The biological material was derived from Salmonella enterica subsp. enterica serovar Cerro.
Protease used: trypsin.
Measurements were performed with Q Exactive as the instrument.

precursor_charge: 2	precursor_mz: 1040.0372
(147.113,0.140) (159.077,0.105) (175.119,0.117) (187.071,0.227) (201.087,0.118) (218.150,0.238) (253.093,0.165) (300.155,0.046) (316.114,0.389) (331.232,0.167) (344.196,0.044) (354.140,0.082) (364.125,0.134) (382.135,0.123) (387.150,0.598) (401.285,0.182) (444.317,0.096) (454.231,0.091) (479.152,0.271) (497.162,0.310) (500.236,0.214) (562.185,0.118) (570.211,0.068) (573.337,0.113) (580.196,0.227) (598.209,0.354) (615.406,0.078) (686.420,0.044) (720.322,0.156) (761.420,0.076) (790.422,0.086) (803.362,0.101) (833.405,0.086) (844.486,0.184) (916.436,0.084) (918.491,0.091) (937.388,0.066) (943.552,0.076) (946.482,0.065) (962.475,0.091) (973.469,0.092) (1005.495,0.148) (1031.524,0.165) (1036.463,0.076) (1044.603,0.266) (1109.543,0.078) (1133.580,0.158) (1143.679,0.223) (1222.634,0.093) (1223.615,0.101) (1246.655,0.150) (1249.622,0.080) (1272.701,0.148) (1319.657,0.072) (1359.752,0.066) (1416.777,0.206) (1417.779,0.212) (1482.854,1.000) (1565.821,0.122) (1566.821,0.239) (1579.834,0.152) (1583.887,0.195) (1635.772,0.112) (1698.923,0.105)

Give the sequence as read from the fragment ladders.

Precursor m/z 1040.0372, charge 2+, neutral mass 2078.060 Da.

The y series is read from the C-terminus and starts from water plus a proton (19.018):
y1 147.113: +128.095 = K
y2 218.150: +71.037 = A
y3 331.232: +113.082 = L/I
y4 444.317: +113.085 = L/I
y 761.420: +317.103 = a gap that fits M + W (order open)
y 1005.495: +244.075 = a gap that fits D + E, or M(+15.99) + P (order open)
y 1133.580: +128.085 = K
y 1246.655: +113.075 = L/I
y 1359.752: +113.097 = L/I
y 1416.777: +57.025 = G
y 1579.834: +163.057 = Y
Last y ion to MH+: 499.23 = a stretch that the mass alone does not identify

From a start of one proton (1.007), the b ions read from the N-terminal end:
b 187.071: +186.064 = a gap that fits W, or A + D, or E + G (order open)
b 316.114: +129.043 = E
b 387.150: +71.036 = A
b 500.236: +113.086 = L/I
b 720.322: +220.086 = a gap that fits G + Y (order open)
b 833.405: +113.083 = L/I
b 946.482: +113.077 = L/I

Sequence with mass gaps: <gap 186.064>EALYGLLK<gap 244.075><gap 317.103>LLAK. L is written for L/I.

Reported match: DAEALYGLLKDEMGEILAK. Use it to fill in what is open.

DA accounts for the 186.064 gap (calc. 186.064).
DE accounts for the 244.075 gap (calc. 244.070).
MGE accounts for the 317.103 gap (calc. 317.105).
The peptide's calculated mass is 2078.061 Da.

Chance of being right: 0.99
Peak assignments: [(147.11, "y1"), (159.08, "a2"), (187.07, "b2"), (218.15, "y2"), (300.16, "GEI internal"), (316.11, "b3"), (331.23, "y3"), (387.15, "b4"), (444.32, "y4"), (500.24, "b5"), (720.32, "b7"), (761.42, "y7"), (790.42, "y14^2"), (833.41, "b8"), (918.49, "a9"), (946.48, "b9"), (1005.50, "y9"), (1031.52, "prec-NH3^2"), (1133.58, "y10"), (1246.66, "y11"), (1359.75, "y12"), (1416.78, "y13"), (1417.78, "y13+i"), (1579.83, "y14"), (1635.77, "b15")]